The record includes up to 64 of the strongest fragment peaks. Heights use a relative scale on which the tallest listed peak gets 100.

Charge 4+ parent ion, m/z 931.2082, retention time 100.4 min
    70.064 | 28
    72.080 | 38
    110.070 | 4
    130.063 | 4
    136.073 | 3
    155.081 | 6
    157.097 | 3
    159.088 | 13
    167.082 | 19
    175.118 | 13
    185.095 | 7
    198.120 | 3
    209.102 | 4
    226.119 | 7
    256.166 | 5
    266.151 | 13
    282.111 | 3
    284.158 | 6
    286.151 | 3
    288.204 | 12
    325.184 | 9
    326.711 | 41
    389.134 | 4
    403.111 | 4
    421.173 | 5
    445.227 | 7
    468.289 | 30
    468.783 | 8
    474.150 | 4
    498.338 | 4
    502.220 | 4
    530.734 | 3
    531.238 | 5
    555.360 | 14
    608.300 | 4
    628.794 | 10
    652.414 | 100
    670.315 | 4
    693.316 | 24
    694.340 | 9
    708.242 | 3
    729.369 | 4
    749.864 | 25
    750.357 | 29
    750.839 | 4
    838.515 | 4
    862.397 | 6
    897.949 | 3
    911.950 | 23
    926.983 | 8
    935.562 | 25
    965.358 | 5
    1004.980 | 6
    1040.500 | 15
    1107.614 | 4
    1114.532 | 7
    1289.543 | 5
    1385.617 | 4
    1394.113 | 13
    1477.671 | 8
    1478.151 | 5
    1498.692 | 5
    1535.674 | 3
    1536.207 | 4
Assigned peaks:
- y1 +R, 175.118
- y2 +L, 288.204
- y4 +PI, 498.338
- y5 +G, 555.360
- y6 +P, 652.414
- y6++, 326.711
- y8 +SV, 838.515
- y9 +P, 935.562
- y9++, 468.289
- y11 +GD, 1107.614
- b2 +HA, 209.102
- b4 +VH, 445.227
- b10++, 502.220
- b11++ +G, 530.734
- b13++ +PV, 628.794
- b14 +E, 1385.617
- b14++, 693.316
- b15 +L, 1498.692
- b15++, 749.864
- b18++ +PQV, 911.950
- b18+++, 608.300
- b19++ +W, 1004.980
- b20++ +A, 1040.500
- b27++, 1394.113
- b30++ +PSV, 1535.674
- b29-NH3++, 1477.671
- internal PG, 155.081
- internal PQ, 226.119
- internal PSV-H2O, 266.151
- internal PSV, 284.158
- internal PQV, 325.184
- internal DDGD, 403.111
- internal FSAD, 421.173
- internal PQVWAF, 729.369
- imm. P, 70.064
- imm. V, 72.080
- imm. H, 110.070
Best candidate: HAVHPGESMGGPVELPQVWAFSADDGDPSVPGPILR
Posterior probability: 99%
Modifications: none
Theoretical neutral mass: 3720.7995 Da
Error: +1.1 ppm
Share of listed intensity explained: 75%
Cleavages seen: 18 of 35
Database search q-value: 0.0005
Protein's organism: Haloferax mediterranei

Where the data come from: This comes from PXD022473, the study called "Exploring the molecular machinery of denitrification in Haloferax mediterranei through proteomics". Source organism: Haloferax mediterranei ATCC 33500. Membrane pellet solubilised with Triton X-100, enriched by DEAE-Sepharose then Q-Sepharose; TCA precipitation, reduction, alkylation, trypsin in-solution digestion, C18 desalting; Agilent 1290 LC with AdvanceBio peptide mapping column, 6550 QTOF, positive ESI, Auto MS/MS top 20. Sample details: strain: R-4 (ATCC 33500); material: membrane fraction (detergent micelles); genotype: wild type; treatment: anaerobic with 50 mM nitrate (denitrifying); time: 6 days anaerobic incubation; medium: 20% salt water with 0.5% yeast extract; extract: Triton X-100 solubilised membrane proteins; method: reversed-phase peptide LC, positive ESI QTOF, Auto MS/MS. Protein digestion was performed with trypsin. Fragmentation was carried out by CID.